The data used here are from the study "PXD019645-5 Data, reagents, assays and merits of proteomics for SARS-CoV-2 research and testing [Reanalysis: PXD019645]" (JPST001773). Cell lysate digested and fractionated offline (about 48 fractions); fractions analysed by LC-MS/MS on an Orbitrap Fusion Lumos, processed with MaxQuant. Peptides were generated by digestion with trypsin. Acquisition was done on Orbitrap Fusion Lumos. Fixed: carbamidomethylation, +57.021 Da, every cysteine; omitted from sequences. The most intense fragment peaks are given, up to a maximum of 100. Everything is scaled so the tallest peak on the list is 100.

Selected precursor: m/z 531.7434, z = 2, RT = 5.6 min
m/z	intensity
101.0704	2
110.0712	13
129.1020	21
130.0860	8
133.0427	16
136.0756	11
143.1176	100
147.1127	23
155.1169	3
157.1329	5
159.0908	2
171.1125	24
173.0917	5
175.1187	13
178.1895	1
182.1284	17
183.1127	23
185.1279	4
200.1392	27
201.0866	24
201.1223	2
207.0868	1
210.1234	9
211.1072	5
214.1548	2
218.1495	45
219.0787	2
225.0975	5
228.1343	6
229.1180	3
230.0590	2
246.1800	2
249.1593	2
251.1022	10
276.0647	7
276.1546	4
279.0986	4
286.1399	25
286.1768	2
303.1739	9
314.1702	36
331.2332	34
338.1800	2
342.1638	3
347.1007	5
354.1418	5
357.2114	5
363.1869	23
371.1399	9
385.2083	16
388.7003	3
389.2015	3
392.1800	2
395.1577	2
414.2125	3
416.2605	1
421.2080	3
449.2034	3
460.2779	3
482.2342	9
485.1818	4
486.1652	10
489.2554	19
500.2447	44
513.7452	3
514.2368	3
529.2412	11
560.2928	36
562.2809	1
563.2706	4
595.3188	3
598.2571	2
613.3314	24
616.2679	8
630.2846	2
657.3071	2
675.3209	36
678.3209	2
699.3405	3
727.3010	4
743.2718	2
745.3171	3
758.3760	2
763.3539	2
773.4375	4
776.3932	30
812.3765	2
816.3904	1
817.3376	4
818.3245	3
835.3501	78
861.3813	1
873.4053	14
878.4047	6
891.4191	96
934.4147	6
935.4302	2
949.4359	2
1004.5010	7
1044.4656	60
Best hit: QVCDAWQR 0.99
Calculated monoisotopic mass: 1061.4713 Da; Error: +0.9 ppm; Bond coverage: 7 of 7; Precursor neutral mass: 1061.472 Da; Order not fixed by the main ion series: none
Explained peaks: [(835.3501, "y6"), (675.3209, "y5"), (560.2928, "y4"), (200.1392, "a2"), (489.2554, "y3"), (133.0427, "immonium C(cam)"), (175.1187, "y1"), (486.1652, "b4-NH3"), (371.1399, "b3-NH3"), (210.1234, "b2-H2O"), (303.1739, "y2"), (228.1343, "b2"), (934.4147, "y7"), (347.1007, "internal-CDA"), (211.1072, "b2-NH3"), (485.1818, "b4-H2O"), (817.3376, "y6-H2O"), (818.3245, "y6-NH3"), (159.0908, "immonium W"), (101.0704, "a1"), (657.3071, "y5-H2O")]